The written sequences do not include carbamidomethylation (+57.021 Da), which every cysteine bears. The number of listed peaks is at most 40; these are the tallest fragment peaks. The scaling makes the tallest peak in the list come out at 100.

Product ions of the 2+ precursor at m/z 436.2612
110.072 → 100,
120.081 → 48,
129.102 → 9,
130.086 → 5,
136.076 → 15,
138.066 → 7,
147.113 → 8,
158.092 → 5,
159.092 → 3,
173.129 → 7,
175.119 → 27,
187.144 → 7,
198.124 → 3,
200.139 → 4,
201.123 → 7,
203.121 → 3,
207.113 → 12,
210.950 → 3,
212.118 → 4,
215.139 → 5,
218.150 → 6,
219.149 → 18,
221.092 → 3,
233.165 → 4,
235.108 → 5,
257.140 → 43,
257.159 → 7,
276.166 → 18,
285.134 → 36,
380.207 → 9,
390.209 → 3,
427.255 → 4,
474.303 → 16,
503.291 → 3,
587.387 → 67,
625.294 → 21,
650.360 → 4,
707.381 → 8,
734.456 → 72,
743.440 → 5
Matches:
  HFLSIVR (99%)
Modifications: none
Calculated mass: 870.5076 Da
Precursor error: +0.3 ppm
Matched intensity: 71%
Bonds covered: 4 of 6
From protein: Transcription initiation factor TFIID, subunit BDF1 and related bromodomain proteins (A0A0F7SUG7)
Species: Phaffia rhodozyma
Stretches of unproven order: S4-V6
Peaks accounted for:
110.072 → Imm-H
120.081 → Imm-F
158.092 → y1-NH3
173.129 → LS-CO internal
175.119 → y1
201.123 → LS internal
257.140 → a2
257.159 → y2-NH3
285.134 → b2
380.207 → b3-H2O
427.255 → precursor-H2O 2+
474.303 → y4
587.387 → y5
734.456 → y6
Another precursor seems to contribute: YGFLQSR (2+, m/z 435.73): b2 221.092, y3 390.209, y4 503.291, y5 650.360, y6 707.381

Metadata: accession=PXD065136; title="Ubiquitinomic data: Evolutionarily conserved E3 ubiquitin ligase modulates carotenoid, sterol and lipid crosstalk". This sample is of Phaffia rhodozyma origin. The sample: strain: CBS 6938; genotype: wild type; material: cells; time: 12 h culture; extract: K-ε-GG ubiquitin remnant peptide enrichment. Digestion of the proteins employed trypsin. Instrument: Q Exactive HF-X, HCD.